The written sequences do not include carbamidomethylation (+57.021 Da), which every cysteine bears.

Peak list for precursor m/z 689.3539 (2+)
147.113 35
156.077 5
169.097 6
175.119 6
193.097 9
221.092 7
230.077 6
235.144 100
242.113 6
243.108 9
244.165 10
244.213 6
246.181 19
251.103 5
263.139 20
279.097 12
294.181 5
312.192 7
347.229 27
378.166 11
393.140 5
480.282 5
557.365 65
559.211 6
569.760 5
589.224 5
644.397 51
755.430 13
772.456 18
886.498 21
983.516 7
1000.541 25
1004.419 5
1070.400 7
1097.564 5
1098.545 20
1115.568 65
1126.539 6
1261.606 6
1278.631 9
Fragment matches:
y1: 147.113
y2: 246.181
y3: 347.229
y5: 557.365
y6: 644.397
y7: 772.456
y8: 886.498
y9: 1000.541
y10: 1115.568
y11: 1278.631
b2: 263.139
b3: 378.166
y7-NH3: 755.430
y9-NH3: 983.516
y10-H2O: 1097.564
y10-NH3: 1098.545
y11-NH3: 1261.606
b5-NH3: 589.224
a2: 235.144
internal DN: 230.077
internal NQ: 243.108
internal YD-CO: 251.103
internal YD: 279.097
internal PLT-H2O: 294.181
internal PLT: 312.192
internal YDN: 393.140
First choice: VYDNNQSPLTVK (prob. 99%)
PTMs: none
Elemental formula: C60H96N16O21
Theoretical neutral mass: 1376.6936 Da
Error: -0.3 ppm
Explained intensity: 87%
Cleavages seen: 10 of 11
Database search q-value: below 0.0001
Source protein: UDP-glucose:glycoprotein glucosyltransferase, putative (EHI_015280, C4M0W6)
Position in protein: 732-743
Observed mass: 1376.693 Da

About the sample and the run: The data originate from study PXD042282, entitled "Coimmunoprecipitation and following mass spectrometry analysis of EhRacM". Taxon: Entamoeba histolytica HM-1:IMSS. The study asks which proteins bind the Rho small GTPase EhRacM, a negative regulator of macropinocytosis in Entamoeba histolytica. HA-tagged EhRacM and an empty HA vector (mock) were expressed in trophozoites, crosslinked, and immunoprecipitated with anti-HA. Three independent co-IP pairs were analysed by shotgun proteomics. Conditions of this sample: strain: HM-1:IMSS; material: trophozoites; genotype: empty vector (pEhEx-HA mock); treatment: DSP crosslinking; medium: BIS medium; extract: anti-HA co-immunoprecipitation eluate. The peptides result from digestion with trypsin. Analysis was carried out on Orbitrap Fusion Lumos.